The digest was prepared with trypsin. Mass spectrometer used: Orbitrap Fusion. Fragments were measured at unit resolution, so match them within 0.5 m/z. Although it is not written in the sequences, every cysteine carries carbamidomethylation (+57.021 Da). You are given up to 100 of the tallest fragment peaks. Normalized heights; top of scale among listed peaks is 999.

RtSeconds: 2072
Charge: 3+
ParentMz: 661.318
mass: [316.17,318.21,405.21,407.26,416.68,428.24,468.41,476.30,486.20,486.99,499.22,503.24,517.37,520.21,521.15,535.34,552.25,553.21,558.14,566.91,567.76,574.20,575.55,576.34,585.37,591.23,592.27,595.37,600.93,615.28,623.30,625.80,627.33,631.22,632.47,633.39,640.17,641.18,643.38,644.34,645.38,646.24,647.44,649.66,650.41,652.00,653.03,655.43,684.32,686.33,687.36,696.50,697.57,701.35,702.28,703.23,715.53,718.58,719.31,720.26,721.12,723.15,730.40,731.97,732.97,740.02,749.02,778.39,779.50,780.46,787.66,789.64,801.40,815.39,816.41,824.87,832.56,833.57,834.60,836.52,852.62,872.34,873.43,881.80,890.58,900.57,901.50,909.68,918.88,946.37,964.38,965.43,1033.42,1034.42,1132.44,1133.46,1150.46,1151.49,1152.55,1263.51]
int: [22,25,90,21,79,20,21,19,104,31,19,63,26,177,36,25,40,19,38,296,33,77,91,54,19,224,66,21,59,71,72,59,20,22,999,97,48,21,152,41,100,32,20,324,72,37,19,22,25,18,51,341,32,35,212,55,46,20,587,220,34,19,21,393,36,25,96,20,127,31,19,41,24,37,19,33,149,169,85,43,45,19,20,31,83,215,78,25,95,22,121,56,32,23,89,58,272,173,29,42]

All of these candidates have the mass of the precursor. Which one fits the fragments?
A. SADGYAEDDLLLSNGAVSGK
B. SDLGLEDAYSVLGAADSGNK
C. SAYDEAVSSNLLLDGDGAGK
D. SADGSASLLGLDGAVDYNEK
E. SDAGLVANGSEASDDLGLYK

Best fit: B

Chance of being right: 99%
Matched peaks: b3 316.17 | y3 318.21 | y4 405.21 | b5 486.20 | y5 520.21 | y5 iso1 521.15 | b11-18^2 566.91 | y6-17 574.20 | b11^2 575.55 | y6 591.23 | y6 iso1 592.27 | b6 615.28 | b12^2 632.47 | y14^2 684.32 | b14^2 696.50 | y8-17 or a7 702.28 | y8 719.31 | y8 iso1 720.26 | b7 730.40 | b15^2 731.97 | y15^2 749.02 | b8 801.40 | y9-17 815.39 | y9-17 iso1 816.41 | y9 or b17^2 832.56 | y18^2 890.58 | b19^2 918.88 | b9-18 946.37 | b9 964.38 | b9 iso1 965.43 | b10-18 1033.42 | b10-18 iso1 1034.42 | b11-18 1132.44 | b11-18 iso1 1133.46 | b11 1150.46 | b11 iso1 1151.49 | b12 1263.51